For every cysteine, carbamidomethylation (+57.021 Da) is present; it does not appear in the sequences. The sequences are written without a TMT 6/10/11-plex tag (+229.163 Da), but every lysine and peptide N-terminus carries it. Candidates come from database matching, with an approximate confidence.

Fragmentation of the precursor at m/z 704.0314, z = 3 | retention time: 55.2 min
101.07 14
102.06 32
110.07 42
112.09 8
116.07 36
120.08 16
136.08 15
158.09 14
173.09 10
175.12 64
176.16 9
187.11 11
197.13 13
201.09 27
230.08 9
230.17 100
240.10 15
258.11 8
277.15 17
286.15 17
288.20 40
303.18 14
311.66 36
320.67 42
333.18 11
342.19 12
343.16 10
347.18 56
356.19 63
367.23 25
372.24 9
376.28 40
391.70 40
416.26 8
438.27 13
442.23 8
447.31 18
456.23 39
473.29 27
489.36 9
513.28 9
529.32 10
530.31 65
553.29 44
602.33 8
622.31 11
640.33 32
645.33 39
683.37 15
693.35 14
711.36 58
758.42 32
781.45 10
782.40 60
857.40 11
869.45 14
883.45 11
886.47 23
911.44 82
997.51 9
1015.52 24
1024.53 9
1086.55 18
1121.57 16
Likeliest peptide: HADSAAELAEQIDNLQR
Confidence in the match: 0.99
Molecular formula: C85[13C]4H145N26[15N]O32
Calculated monoisotopic mass: 2109.0653 Da
Error: +3.3 ppm
Share of listed intensity explained: 80%
Bond coverage: 16 of 16
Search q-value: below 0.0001
Protein: Myosin-3 (Myh3, P13541)
Residues: 1197-1213
Measured neutral mass: 2109.072 Da
Peak assignments:
101.07  imm Q
102.06  imm E
110.07  imm H
112.09  imm R-NH3
158.09  y1-NH3
173.09  internal AE-CO
175.12  y1
201.09  internal AE
230.08  internal DN
230.17  intact tag
240.10  internal EQ-H2O
258.11  internal EQ
277.15  b3++
286.15  y2-NH3
303.18  y2
311.66  b4-H2O++
320.67  b4++
343.16  internal IDN
347.18  b5-H2O++
356.19  b5++
367.23  b1
391.70  b6++
416.26  y3
438.27  b2
442.23  internal LAEQ
456.23  b7++
513.28  y4-NH3
530.31  y4
553.29  b3
622.31  b4-H2O
640.33  b4
645.33  y5
683.37  a5
693.35  b5-H2O
711.36  b5
758.42  y6
782.40  b6
869.45  y7-NH3
883.45  a7
886.47  y7
911.44  b7
997.51  y8-H2O
1015.52  y8
1024.53  b8
1086.55  y9

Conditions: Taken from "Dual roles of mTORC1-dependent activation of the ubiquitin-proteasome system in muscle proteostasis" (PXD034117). Sample organism: Mus musculus. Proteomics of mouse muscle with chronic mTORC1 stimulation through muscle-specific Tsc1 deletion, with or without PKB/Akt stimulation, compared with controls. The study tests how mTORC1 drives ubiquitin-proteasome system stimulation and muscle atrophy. Recorded for this sample: material: skeletal muscle. The protease used was trypsin. Data were collected on Q Exactive HF.